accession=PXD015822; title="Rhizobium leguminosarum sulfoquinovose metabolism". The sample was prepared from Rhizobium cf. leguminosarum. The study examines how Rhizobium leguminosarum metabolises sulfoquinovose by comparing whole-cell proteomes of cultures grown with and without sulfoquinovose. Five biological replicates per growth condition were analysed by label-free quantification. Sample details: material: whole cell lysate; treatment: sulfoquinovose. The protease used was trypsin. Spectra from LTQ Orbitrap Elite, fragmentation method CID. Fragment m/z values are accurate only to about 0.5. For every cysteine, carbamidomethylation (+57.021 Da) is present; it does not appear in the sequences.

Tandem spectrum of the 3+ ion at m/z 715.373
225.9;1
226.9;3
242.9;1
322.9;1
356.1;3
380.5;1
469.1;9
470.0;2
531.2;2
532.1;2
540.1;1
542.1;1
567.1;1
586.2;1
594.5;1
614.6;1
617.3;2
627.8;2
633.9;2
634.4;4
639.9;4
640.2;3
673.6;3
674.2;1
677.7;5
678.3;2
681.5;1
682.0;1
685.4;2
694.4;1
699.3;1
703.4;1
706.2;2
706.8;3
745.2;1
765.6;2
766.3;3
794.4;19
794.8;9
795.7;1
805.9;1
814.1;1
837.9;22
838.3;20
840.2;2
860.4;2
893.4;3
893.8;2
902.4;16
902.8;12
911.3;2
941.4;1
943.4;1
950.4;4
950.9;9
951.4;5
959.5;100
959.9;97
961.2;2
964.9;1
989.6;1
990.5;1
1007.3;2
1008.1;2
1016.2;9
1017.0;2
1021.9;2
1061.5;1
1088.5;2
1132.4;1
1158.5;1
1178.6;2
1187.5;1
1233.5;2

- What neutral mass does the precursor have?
  2143.097 Da, the result of (m/z minus 1.00728) times 3.

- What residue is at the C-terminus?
  Lysine, written K.

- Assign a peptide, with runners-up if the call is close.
  ILNESGLAITAADDLDDAAKK
Probability: 99%
Also possible: none

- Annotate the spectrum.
  y10 2+ (531.2), y19 3+ (640.2), y20 3+ (677.7), y15 2+ (766.3), y16 2+ (794.4), y17 2+ (837.9), y18 2+ (902.4), y19-H2O 2+ (950.4), y19 2+ (959.5), y20 2+ (1016.2)

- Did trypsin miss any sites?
  Yes, 1; the enzyme did not cut after K20.

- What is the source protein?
  Succinate--CoA ligase [ADP-forming] subunit beta (sucC, B5ZSR9, Rhizobium leguminosarum), residues 370 to 390; it is shared, with other genes numbering 1.